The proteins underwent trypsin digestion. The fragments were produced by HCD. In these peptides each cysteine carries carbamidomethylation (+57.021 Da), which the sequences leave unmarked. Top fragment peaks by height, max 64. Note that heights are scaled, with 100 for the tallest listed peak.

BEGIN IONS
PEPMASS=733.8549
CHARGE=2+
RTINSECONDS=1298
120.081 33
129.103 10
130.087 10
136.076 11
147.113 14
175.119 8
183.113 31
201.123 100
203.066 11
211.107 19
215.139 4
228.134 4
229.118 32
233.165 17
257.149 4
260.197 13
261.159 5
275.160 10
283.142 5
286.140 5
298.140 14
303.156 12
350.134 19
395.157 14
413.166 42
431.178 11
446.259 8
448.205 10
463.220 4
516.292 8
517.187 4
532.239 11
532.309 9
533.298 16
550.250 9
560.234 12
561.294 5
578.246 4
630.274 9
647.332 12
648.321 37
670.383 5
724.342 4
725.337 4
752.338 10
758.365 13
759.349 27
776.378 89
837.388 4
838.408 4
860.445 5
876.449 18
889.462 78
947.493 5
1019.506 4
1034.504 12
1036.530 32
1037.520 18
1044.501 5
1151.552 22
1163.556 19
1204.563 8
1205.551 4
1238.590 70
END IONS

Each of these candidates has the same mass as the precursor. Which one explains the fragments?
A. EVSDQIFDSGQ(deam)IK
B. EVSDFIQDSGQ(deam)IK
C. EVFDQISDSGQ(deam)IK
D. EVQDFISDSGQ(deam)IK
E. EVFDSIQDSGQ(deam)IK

B, sequence EVSDFIQDSGQ(deam)IK.

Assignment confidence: confident
Peaks accounted for:
ion	m/z
y(1)+	147.11
y(2)+	260.20
y(4)+	446.26
y(5)+	533.30
y(6)+	648.32
y(7)+	776.38
y(8)+	889.46
y(9)+	1036.53
y(10)+	1151.55
y(11)+	1238.59
b(2)+	229.12
b(4)+	431.18
b(5)+	578.25
y(1)-H2O+	129.10
y(1)-NH3+	130.09
y(7)-H2O+	758.37
y(7)-NH3+	759.35
y(9)-NH3+	1019.51
b(2)-H2O+	211.11
b(3)-H2O+	298.14
b(4)-H2O+	413.17
b(5)-H2O+	560.23
a(2)+	201.12
a(5)+	550.25
precursor-NH3++	725.34
internal SD	203.07
internal FI-CO	233.17
internal FI	261.16
internal SDF	350.13
internal SDFI	463.22
imm. F	120.08